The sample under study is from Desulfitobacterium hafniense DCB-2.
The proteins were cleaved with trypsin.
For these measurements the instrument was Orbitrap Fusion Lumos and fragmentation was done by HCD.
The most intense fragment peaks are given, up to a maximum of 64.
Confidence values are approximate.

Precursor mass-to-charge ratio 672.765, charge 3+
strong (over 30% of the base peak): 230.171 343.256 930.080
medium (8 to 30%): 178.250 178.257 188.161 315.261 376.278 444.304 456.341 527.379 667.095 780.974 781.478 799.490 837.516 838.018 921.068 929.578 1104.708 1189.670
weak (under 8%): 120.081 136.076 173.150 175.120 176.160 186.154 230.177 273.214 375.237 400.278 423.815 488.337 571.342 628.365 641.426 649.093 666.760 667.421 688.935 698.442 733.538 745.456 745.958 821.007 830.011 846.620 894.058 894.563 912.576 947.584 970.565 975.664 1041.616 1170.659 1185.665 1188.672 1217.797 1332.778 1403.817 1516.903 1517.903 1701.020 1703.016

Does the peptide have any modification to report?
Yes. Modification entry: a TMT 6/10/11-plex tag on the N-terminus, a TMT 6/10/11-plex tag on K11 and a TMT 6/10/11-plex tag on K12.

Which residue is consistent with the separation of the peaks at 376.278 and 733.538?
A gap of 357.260 fits lysine (K) with a TMT 6/10/11-plex tag, residue mass 357.258.

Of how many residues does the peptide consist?
Number of residues: 12.

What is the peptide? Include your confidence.
1. [TMT6plex]-IIANGTLEELK[TMT6plex]K[TMT6plex], confident

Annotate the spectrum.
tag ion	230.171
a1	315.261
b1	343.256
y1	376.278
y3^2	423.815
b2	456.341
y4^2	488.337
b3	527.379
b4	641.426
p-18^3	666.760
p-18^3 M+1	667.095
b5	698.442
y2	733.538
y9^2	745.456
y9^2 M+1	745.958
y10^2	780.974
b6-18	781.478
b6	799.490
b11^2	821.007
y11^2	837.516
y11^2 M+1	838.018
y3	846.620
b7-18	894.563
b7	912.576
y4	975.664
b8	1041.616
y5	1104.708
b9	1170.659
y6	1217.797

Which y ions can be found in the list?
y1, y2, y3, y4, y5, y6, y9, y10 and y11.

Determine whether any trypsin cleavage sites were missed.
Missed cleavage count: 1; located after K11.